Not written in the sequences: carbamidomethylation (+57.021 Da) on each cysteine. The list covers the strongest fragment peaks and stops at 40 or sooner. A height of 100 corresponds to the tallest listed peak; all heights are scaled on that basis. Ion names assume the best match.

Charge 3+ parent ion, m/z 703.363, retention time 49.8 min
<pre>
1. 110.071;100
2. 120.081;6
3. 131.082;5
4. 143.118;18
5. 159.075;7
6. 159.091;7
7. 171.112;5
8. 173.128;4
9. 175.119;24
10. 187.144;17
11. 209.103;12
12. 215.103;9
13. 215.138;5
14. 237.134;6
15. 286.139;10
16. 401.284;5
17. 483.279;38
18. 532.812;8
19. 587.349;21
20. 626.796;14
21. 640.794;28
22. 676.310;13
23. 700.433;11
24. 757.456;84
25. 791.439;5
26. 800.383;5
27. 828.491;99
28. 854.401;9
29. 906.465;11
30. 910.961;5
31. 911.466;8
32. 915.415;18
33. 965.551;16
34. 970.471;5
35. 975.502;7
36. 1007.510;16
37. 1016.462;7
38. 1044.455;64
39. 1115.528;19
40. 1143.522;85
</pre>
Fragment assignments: y1 +R (175.12), y3 +LL (401.28), y5 +GE (587.35), y6 +L (700.43), y7 +G (757.46), y8 +A (828.49), y9 +H (965.55), y9^2+ (483.28), y10^2+ +V (532.81), y17^2+ (975.50), b2 +SA (159.08), b7 (800.38), b8 +D (915.42), b9 +E (1044.46), b10 +V (1143.52), b11^2+ +H (640.79), b12^2+ +A (676.31), b16^2+ (854.40), a2 (131.08), a9 (1016.46), a10 (1115.53), GL-28 internal (143.12), GL internal (171.11), HA internal (209.10), VH internal (237.13), imm H (110.07)
First choice: SAEQLRDDEVHAGLGELLR
Conf.: confident, 99%
Runners-up: none
Formula: C88H146N28O32
Monoisotopic mass: 2107.0658 Da
Share of listed intensity explained: 86%
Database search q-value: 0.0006
From protein: Serpin H1 (SERPINH1, Q2KJH6)
Organism: Bos taurus
Observed mass: 2107.067 Da
Termini: one end was not made by the enzyme
Residues the ladder does not order: S1-A2, E3-D7, G15-E16

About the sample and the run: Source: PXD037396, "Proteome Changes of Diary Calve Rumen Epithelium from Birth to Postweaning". The analysed material came from Bos taurus. Sample details: strain: Holstein; material: rumen epithelium. Digestion: trypsin. How were the spectra acquired? On Q Exactive HF, using HCD.